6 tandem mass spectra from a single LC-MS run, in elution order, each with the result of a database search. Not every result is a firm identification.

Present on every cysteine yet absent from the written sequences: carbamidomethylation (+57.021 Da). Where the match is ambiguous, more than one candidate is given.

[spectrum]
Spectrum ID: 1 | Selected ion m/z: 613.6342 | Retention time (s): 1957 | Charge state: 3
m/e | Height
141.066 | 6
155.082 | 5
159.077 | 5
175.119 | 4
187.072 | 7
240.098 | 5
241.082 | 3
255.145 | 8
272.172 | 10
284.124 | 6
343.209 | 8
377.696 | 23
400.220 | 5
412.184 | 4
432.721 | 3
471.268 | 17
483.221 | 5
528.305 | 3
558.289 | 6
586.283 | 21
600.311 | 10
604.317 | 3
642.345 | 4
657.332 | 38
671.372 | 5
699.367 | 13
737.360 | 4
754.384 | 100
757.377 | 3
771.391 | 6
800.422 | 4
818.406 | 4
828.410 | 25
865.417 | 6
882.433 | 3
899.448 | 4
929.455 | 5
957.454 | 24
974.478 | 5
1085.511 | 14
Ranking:
1. ADNEK[+28.0313]LEEQPGEQAPR | 85%
Explained peaks: internal PG at 155.082, a2+ at 159.077, y1+ at 175.119, b2+ at 187.072, y2-NH3+ at 255.145, y2+ at 272.172, internal PGE at 284.124, y3+ at 343.209, y7++ at 377.696, internal NEK[+28.0313] at 400.220, internal EQPG at 412.184, y8-H2O++ at 432.721, y4+ at 471.268, internal PGEQA at 483.221, internal EK[+28.0313]LE at 528.305, a5+ at 558.289, b5+ at 586.283, y5+ at 600.311, y6+ at 657.332, a6+ at 671.372, b6+ at 699.367, y7-NH3+ at 737.360, y7+ at 754.384, y14-NH3++ at 818.406, b7+ at 828.410, y8-NH3+ at 865.417, a8+ at 929.455, b8+ at 957.454, b9+ at 1085.511

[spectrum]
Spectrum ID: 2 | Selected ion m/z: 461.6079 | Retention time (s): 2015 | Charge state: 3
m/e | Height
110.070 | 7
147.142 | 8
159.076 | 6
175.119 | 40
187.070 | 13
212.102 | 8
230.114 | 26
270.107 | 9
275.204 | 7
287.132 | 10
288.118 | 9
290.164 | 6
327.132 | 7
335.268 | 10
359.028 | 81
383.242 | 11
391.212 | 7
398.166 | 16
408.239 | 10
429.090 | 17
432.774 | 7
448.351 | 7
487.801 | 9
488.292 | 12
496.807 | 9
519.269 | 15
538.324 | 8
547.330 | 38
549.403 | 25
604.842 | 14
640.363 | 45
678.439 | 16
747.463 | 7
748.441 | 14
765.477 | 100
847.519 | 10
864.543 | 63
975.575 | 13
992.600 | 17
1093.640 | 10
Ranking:
1. [+32.0564]-AADTQVSETLK[+32.0564]R | 90%
Explained peaks: a2+ at 147.142, internal AD-CO at 159.076, y1+ at 175.119, internal AD at 187.070, internal TQ-H2O at 212.102, internal TQ at 230.114, internal ADT-H2O at 270.107, y4++ at 275.204, internal ADT at 288.118, b3+ at 290.164, y2+ at 335.268, y6++ at 383.242, b4+ at 391.212, y7++ at 432.774, y3+ at 448.351, y8-H2O++ at 487.801, y8-NH3++ at 488.292, y8++ at 496.807, b5+ at 519.269, y9-H2O++ at 538.324, y9++ at 547.330, y4+ at 549.403, b11++ at 604.842, y11++ at 640.363, y5+ at 678.439, y6-H2O+ at 747.463, y6-NH3+ at 748.441, y6+ at 765.477, y7-NH3+ at 847.519, y7+ at 864.543, y8-NH3+ at 975.575, y8+ at 992.600, y9+ at 1093.640

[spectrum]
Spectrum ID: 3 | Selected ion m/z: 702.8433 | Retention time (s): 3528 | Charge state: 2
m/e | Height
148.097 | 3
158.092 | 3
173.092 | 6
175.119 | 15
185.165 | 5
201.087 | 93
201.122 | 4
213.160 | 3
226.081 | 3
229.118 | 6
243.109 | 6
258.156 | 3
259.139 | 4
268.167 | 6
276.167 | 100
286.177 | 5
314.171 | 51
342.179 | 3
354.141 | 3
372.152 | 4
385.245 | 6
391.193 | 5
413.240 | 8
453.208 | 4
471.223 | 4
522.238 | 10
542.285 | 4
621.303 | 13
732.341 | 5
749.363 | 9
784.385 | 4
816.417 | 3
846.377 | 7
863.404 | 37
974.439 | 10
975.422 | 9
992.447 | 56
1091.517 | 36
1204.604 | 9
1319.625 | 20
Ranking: not identified

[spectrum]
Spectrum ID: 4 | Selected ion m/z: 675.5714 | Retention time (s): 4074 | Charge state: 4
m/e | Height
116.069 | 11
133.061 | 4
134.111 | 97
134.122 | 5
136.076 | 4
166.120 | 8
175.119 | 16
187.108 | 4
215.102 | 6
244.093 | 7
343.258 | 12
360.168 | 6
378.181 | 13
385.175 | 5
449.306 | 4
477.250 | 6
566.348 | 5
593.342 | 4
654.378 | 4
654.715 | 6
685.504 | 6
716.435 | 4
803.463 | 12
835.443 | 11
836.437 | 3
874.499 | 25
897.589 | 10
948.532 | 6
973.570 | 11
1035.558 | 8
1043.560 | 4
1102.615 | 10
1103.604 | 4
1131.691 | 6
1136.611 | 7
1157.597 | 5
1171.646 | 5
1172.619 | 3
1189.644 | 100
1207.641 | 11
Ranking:
1. DQAGEYECSAENDVSFPDVK[+28.0313]K[+28.0313]VR | 40%
Explained peaks: imm. Y at 136.076, y1+ at 175.119, b2+ at 244.093, y5++ at 343.258, y9++ at 566.348, y5+ at 685.504, y7+ at 897.589, y9+ at 1131.691

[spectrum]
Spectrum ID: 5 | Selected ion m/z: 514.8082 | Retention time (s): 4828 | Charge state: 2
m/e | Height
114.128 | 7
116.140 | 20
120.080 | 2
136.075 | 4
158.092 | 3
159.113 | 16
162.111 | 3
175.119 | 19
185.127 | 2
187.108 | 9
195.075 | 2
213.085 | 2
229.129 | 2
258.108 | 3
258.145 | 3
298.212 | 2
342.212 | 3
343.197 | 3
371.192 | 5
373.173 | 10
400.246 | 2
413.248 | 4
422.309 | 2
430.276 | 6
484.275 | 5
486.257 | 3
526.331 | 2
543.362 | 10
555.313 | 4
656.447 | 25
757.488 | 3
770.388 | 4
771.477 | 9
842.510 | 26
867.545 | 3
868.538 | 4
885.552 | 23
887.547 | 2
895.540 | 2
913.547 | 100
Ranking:
1. [+28.0313]-SAADIIALAR | 90%
Explained peaks: y1-NH3+ at 158.092, a2+ at 159.113, y1+ at 175.119, internal IA at 185.127, b2+ at 187.108, y2-NH3+ at 229.129, internal AAD at 258.108, b3+ at 258.145, internal IIA at 298.212, y3-NH3+ at 342.212, internal AADI at 371.192, b4+ at 373.173, y4-NH3+ at 413.248, y4+ at 430.276, b5+ at 486.257, y5-NH3+ at 526.331, y5+ at 543.362, y6+ at 656.447, y7+ at 771.477, y8+ at 842.510, y9-H2O+ at 895.540, y9+ at 913.547

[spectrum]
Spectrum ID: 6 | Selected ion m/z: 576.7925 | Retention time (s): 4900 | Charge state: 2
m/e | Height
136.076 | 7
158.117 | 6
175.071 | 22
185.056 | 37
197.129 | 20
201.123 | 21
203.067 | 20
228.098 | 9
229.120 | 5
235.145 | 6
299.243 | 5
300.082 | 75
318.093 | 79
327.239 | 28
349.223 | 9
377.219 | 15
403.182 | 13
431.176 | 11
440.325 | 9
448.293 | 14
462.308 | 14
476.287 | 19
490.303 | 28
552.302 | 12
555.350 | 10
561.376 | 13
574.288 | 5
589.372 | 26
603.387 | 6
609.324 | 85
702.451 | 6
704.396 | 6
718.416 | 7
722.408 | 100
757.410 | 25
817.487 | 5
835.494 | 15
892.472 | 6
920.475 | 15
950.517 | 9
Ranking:
1. DSDILGK[+28.0313]YVD | 90%
Explained peaks: imm. Y at 136.076, a2+ at 175.071, b2-H2O+ at 185.056, internal DI-CO at 201.123, b2+ at 203.067, internal DI at 229.120, b3-H2O+ at 300.082, b3+ at 318.093, internal LGK[+28.0313] at 327.239, internal GK[+28.0313]Y at 377.219, a4+ at 403.182, b4+ at 431.176, internal ILGK[+28.0313] at 440.325, internal GK[+28.0313]YV at 476.287, internal LGK[+28.0313]Y at 490.303, y4+ at 552.302, y5+ at 609.324, y6-H2O+ at 704.396, y6+ at 722.408, b7+ at 757.410, y7-H2O+ at 817.487, y7+ at 835.494, a8+ at 892.472, b8+ at 920.475, y8+ at 950.517

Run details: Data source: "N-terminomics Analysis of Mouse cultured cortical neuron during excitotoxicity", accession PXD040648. Sample: Mus musculus. The sample: strain: C57BL/6; material: primary cortical neurons (embryonic, 7 days in vitro); medium: neurobasal medium with B27; extract: N-terminal peptide enrichment (TAILS); fraction: fraction 1. Peptides were produced with trypsin as the protease. Tandem mass spectra were obtained on LTQ Orbitrap by means of HCD fragmentation.